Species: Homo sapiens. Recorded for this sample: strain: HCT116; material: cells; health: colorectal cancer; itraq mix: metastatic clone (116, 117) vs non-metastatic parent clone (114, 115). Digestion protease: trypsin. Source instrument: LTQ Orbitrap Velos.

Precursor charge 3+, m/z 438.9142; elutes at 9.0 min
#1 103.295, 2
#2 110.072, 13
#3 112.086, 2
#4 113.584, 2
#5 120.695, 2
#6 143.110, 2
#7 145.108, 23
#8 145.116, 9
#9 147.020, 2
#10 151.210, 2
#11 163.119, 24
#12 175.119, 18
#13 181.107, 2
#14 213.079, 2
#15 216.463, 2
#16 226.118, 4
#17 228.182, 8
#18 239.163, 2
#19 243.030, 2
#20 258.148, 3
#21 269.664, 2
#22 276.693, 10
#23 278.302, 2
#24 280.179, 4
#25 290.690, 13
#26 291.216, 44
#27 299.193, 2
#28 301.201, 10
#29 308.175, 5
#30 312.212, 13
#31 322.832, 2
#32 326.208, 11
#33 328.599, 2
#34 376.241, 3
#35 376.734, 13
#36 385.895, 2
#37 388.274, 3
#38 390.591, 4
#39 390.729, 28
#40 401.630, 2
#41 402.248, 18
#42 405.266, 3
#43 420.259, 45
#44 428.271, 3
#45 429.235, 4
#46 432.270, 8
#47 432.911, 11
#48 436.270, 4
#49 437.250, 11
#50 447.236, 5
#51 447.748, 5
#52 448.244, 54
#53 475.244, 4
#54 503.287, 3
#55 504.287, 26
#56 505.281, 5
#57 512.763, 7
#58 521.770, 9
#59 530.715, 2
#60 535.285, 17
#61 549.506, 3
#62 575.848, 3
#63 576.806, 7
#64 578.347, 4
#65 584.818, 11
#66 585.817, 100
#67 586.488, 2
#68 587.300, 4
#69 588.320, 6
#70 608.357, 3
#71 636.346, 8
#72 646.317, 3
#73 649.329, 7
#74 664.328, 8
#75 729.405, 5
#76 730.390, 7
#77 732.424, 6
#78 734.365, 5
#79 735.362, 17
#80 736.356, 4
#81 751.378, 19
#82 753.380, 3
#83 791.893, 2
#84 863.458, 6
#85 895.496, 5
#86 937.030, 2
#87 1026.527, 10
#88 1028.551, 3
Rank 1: (itraq4)-YK(itraq4)AEDEK(itraq4)
Assignment confidence: confident, 99%
Molecular formula: C50[13C]9H95N12[15N]3O18 | Precursor mass error: +1.2 ppm | Explained intensity: 42% | Bond coverage: 6 of 6 | Protein's organism: Homo sapiens | Observed mass: 1313.721 Da
Fragment matches:
mz,ion
145.108,cleaved tag
280.179,a1
290.690,b2++
291.216,y1
308.175,b1
326.208,b3++
390.729,b4++
402.248,y2-H2O
420.259,y2
432.911,precursor-H2O+++
448.244,b5++
504.287,y6++
512.763,b6++
535.285,y3
588.320,K(itraq4)AED internal
646.317,y4-H2O
664.328,y4
735.362,y5
736.356,y5 isotope